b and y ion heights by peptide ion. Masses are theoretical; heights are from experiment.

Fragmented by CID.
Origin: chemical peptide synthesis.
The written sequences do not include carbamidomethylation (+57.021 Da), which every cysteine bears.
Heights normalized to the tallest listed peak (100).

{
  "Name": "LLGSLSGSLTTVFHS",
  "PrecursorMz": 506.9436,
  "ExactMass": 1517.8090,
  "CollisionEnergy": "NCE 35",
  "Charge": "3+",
  "mass_to_charge": [227.175, 243.109, 245.126, 284.197, 295.650, 346.174, 371.229, 390.177, 402.716, 446.232, 474.743, 484.313, 489.246, 518.259, 571.345, 574.801, 590.293, 618.317, 646.828, 691.341, 703.370, 715.398, 804.425, 828.483, 891.457, 929.530, 948.479, 1030.578, 1035.510, 1129.646, 1235.627],
  "intensity": [7, 3, 1, 2, 2, 7, 4, 23, 3, 2, 3, 10, 100, 2, 1, 2, 15, 4, 18, 22, 3, 4, 1, 2, 1, 2, 1, 1, 1, 1, 1],
  "ion": ["b2+", "y2+", "y4++", "b3+", "y5++", "y6++", "b4+", "y3+", "y7++", "y8++", "y9++", "b5+", "y4+", "y10++", "b6+", "y11++", "y5+", "y12++", "y13++", "y6+", "y14++", "b8+", "y7+", "b9+", "y8+", "b10+", "y9+", "b11+", "y10+", "b12+", "y12+"]
}

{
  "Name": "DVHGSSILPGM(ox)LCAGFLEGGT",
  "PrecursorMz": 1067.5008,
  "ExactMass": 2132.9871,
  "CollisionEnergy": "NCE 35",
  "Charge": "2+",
  "mass_to_charge": [352.162, 363.151, 409.183, 476.235, 482.248, 496.215, 583.247, 623.304, 680.325, 692.323, 696.331, 727.842, 751.362, 756.353, 809.415, 829.887, 886.429, 906.468, 911.393, 950.950, 960.453, 963.489, 979.461, 1007.972, 1024.477, 1110.525, 1171.512, 1223.609, 1228.534, 1325.586, 1383.640, 1438.671, 1454.677, 1511.698, 1551.755, 1638.787, 1658.766, 1725.819, 1771.851, 1782.840, 1900.893],
  "intensity": [1, 1, 1, 2, 1, 3, 3, 1, 3, 1, 16, 1, 3, 1, 100, 2, 8, 2, 6, 28, 1, 3, 8, 33, 5, 5, 1, 7, 1, 95, 6, 17, 6, 2, 1, 1, 5, 1, 4, 1, 1],
  "ion": ["b3+", "y4+", "b4+", "y5+", "b10++", "b5+", "b6+", "y6+", "y7+", "b13++", "b7+", "b14++", "y8+", "b15++", "b8+", "b16++", "b17++", "b9+", "y9+", "b18++", "y19++", "b10+", "b19++", "b20++", "y10+", "b11+", "y11+", "b12+", "y12+", "y13+", "b13+", "y14+", "b14+", "b15+", "y15+", "y16+", "b16+", "y17+", "b17+", "y18+", "b18+"]
}

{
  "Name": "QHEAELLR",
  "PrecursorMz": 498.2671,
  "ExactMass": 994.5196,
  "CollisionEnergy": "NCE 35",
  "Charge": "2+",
  "mass_to_charge": [175.119, 266.125, 288.203, 298.127, 301.187, 354.669, 395.167, 401.287, 434.238, 466.204, 530.330, 595.247, 601.367, 708.331, 730.409, 821.415, 867.468],
  "intensity": [9, 10, 10, 4, 1, 1, 5, 21, 9, 100, 17, 2, 24, 3, 59, 4, 3],
  "ion": ["y1+", "b2+", "y2+", "b5++", "y5++", "b6++", "b3+", "y3+", "y7++", "b4+", "y4+", "b5+", "y5+", "b6+", "y6+", "b7+", "y7+"]
}

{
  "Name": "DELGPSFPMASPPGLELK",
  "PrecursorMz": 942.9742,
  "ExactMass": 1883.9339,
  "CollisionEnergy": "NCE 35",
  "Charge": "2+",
  "mass_to_charge": [358.161, 389.239, 415.182, 456.263, 502.324, 512.235, 559.345, 570.310, 599.267, 643.844, 656.398, 687.360, 735.887, 746.336, 753.451, 764.397, 820.939, 840.483, 843.388, 885.461, 911.520, 974.429, 1042.560, 1045.466, 1132.498, 1139.613, 1229.551, 1286.681, 1326.604, 1373.713, 1383.625, 1470.766, 1496.709, 1527.788, 1625.752, 1640.872, 1738.836],
  "intensity": [1, 2, 2, 3, 3, 1, 1, 1, 4, 1, 3, 7, 18, 24, 46, 19, 17, 19, 6, 2, 9, 3, 3, 10, 25, 100, 1, 11, 1, 1, 2, 5, 5, 2, 3, 1, 3],
  "ion": ["b3+", "y3+", "b4+", "y9++", "y4+", "b5+", "y5+", "y11++", "b6+", "y12++", "y6+", "y13++", "y14++", "b7+", "y7+", "y15++", "y16++", "y8+", "b8+", "y17++", "y9+", "b9+", "y10+", "b10+", "b11+", "y11+", "b12+", "y12+", "b13+", "y13+", "b14+", "y14+", "b15+", "y15+", "b16+", "y16+", "b17+"]
}

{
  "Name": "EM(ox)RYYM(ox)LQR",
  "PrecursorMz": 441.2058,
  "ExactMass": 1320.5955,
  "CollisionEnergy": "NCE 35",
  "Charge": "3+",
  "mass_to_charge": [152.092, 175.119, 208.634, 217.097, 277.085, 282.152, 298.628, 303.178, 363.684, 380.160, 416.262, 433.186, 445.215, 453.678, 523.266, 563.297, 596.784, 726.360, 759.313, 889.424, 906.348],
  "intensity": [1, 9, 7, 1, 1, 14, 1, 30, 9, 3, 100, 53, 45, 2, 9, 55, 1, 6, 1, 7, 1],
  "ion": ["y2++", "y1+", "y3++", "b3++", "b2+", "y4++", "b4++", "y2+", "y5++", "b5++", "y3+", "b3+", "y6++", "b6++", "y7++", "y4+", "y8++", "y5+", "b5+", "y6+", "b6+"]
}

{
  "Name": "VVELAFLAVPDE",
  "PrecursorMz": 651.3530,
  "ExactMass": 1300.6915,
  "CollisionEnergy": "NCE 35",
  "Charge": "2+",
  "mass_to_charge": [199.144, 263.087, 328.187, 360.140, 441.271, 459.209, 512.308, 530.246, 643.330, 659.376, 772.460, 790.398, 843.497, 861.435, 942.566, 974.519, 1039.619, 1103.562, 1154.646],
  "intensity": [1, 3, 1, 100, 2, 29, 13, 11, 36, 20, 17, 15, 32, 2, 92, 1, 1, 1, 1],
  "ion": ["b2+", "y2+", "b3+", "y3+", "b4+", "y4+", "b5+", "y5+", "y6+", "b6+", "b7+", "y7+", "b8+", "y8+", "b9+", "y9+", "b10+", "y10+", "b11+"]
}

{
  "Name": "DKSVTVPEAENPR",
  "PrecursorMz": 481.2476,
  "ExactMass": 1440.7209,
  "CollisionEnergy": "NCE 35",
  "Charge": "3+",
  "mass_to_charge": [166.084, 175.119, 193.611, 244.129, 258.132, 266.142, 272.172, 293.651, 315.676, 331.161, 358.172, 364.203, 386.215, 406.698, 428.724, 430.230, 456.233, 464.243, 506.757, 515.257, 528.764, 531.277, 556.291, 586.294, 599.807, 630.346, 634.312, 715.337, 727.398, 812.390, 856.441, 911.458, 927.478, 1056.521],
  "intensity": [1, 1, 1, 1, 1, 1, 1, 2, 1, 1, 1, 2, 2, 100, 2, 1, 2, 3, 1, 4, 3, 2, 1, 6, 1, 36, 1, 2, 1, 4, 1, 1, 1, 1],
  "ion": ["b3++", "y1+", "y3++", "b2+", "y4++", "b5++", "y2+", "y5++", "b6++", "b3+", "y6++", "b7++", "y3+", "y7++", "b8++", "b4+", "y8++", "b9++", "y9++", "y4+", "b10++", "b5+", "y10++", "y5+", "y11++", "b6+", "b12++", "y6+", "b7+", "y7+", "b8+", "y8+", "b9+", "b10+"]
}

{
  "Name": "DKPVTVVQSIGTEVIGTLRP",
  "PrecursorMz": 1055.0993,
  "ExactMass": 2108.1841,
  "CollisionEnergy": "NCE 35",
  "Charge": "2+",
  "mass_to_charge": [385.256, 440.250, 486.303, 541.298, 543.325, 578.340, 640.366, 656.409, 727.398, 735.420, 739.435, 755.477, 812.451, 862.975, 867.493, 884.520, 933.538, 954.525, 985.568, 997.568, 997.586, 1042.589, 1067.609, 1124.631, 1155.673, 1242.705, 1354.721, 1370.764, 1453.790, 1469.832, 1566.874, 1568.901, 1623.895, 1669.948, 1724.943, 1838.027, 1866.069],
  "intensity": [1, 1, 4, 1, 24, 2, 12, 15, 2, 5, 7, 9, 1, 2, 16, 10, 11, 6, 21, 100, 100, 56, 4, 5, 17, 33, 10, 31, 7, 52, 12, 13, 1, 11, 1, 1, 6],
  "ion": ["y3+", "b4+", "y4+", "b5+", "y5+", "y11++", "b6+", "y6+", "b14++", "y14++", "b7+", "y7+", "b16++", "b17++", "b8+", "y8+", "y18++", "b9+", "y9+", "b19++", "y19++", "y10+", "b10+", "b11+", "y11+", "y12+", "b13+", "y13+", "b14+", "y14+", "b15+", "y15+", "b16+", "y16+", "b17+", "b18+", "y18+"]
}

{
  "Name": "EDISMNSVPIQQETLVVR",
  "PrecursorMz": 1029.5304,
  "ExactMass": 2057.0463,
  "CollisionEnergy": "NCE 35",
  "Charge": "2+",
  "mass_to_charge": [358.161, 373.256, 445.193, 486.340, 543.319, 576.233, 587.388, 591.846, 641.380, 690.276, 716.430, 777.308, 807.438, 844.489, 850.954, 876.377, 907.496, 972.547, 973.430, 1085.631, 1086.514, 1182.684, 1214.572, 1281.753, 1342.631, 1368.785, 1471.673, 1482.828, 1572.721, 1613.868, 1685.805, 1700.900, 1784.874, 1883.942],
  "intensity": [1, 2, 1, 1, 1, 1, 2, 1, 1, 1, 2, 1, 1, 4, 2, 12, 1, 3, 2, 1, 1, 100, 1, 5, 1, 3, 1, 4, 1, 1, 1, 1, 1, 1],
  "ion": ["b3+", "y3+", "b4+", "y4+", "y9++", "b5+", "y5+", "y10++", "y11++", "b6+", "y6+", "b7+", "y14++", "y7+", "y15++", "b8+", "y16++", "y8+", "b9+", "y9+", "b10+", "y10+", "b11+", "y11+", "b12+", "y12+", "b13+", "y13+", "b14+", "y14+", "b15+", "y15+", "b16+", "b17+"]
}

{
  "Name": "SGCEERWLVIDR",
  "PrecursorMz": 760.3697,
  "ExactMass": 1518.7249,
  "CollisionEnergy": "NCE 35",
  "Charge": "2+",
  "mass_to_charge": [290.146, 305.091, 360.142, 401.235, 403.230, 434.134, 453.182, 479.285, 502.298, 543.806, 559.258, 563.177, 608.328, 615.382, 673.314, 688.343, 719.278, 801.462, 905.357, 957.563, 1018.441, 1086.605, 1117.510, 1215.648, 1230.594, 1345.620, 1375.679],
  "intensity": [7, 2, 1, 1, 13, 3, 4, 38, 18, 52, 4, 3, 9, 17, 5, 8, 22, 26, 4, 3, 20, 2, 29, 1, 17, 100, 1],
  "ion": ["y2+", "b3+", "b6++", "y6++", "y3+", "b4+", "b7++", "y7++", "y4+", "y8++", "b9++", "b5+", "y9++", "y5+", "b11++", "y10++", "b6+", "y6+", "b7+", "y7+", "b8+", "y8+", "b9+", "y9+", "b10+", "b11+", "y10+"]
}